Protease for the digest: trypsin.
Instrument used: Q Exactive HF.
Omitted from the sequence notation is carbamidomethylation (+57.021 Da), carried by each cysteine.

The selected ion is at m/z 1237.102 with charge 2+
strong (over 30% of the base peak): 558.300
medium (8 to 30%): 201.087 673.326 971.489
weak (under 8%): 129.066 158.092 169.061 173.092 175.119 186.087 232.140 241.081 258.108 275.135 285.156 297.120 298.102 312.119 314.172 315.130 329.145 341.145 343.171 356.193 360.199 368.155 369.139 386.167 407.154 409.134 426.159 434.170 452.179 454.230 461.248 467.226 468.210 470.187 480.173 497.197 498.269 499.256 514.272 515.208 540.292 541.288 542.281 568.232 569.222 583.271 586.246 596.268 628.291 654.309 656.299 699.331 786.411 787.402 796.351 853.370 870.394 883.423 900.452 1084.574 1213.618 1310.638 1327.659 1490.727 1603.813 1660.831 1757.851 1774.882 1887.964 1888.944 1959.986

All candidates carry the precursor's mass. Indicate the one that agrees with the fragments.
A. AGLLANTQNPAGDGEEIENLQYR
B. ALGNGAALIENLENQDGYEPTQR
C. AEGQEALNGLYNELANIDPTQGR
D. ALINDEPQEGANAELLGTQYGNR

C, that is, AEGQEALNGLYNELANIDPTQGR. The b and y ion matches total 2 for A, 2 for B, 24 for C and 1 for D.

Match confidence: 99%
Marked peaks: y1-NH3 at 158.092; a2 at 173.092; y1 at 175.119; int GQ at 186.087; b2 at 201.087; y2 at 232.140; b3 at 258.108; int LNG at 285.156; int EGQ-H2O at 297.120; int EAL at 314.172; int EGQ at 315.130; int QEA at 329.145; y3-NH3 at 343.171; int ALNG at 356.193; y3 at 360.199; b4-H2O at 368.155; b4-NH3 at 369.139; b4 at 386.167; int YNE at 407.154; y4 at 461.248; b5-H2O at 497.197; b5 at 515.208; y5-H2O at 540.292; y5 at 558.300; b6-H2O at 568.232; b6-NH3 at 569.222; b6 at 586.246; y6-NH3 at 656.299; y6 at 673.326; b7 at 699.331; y7 at 786.411; b8-NH3 at 796.351; b9-NH3 at 853.370; b9 at 870.394; y8-NH3 at 883.423; y8 at 900.452; y9 at 971.489; y10 at 1084.574; y11 at 1213.618; y12-NH3 at 1310.638; y12 at 1327.659; y13 at 1490.727; y14 at 1603.813; y15 at 1660.831; y16-NH3 at 1757.851; y16 at 1774.882; y17 at 1887.964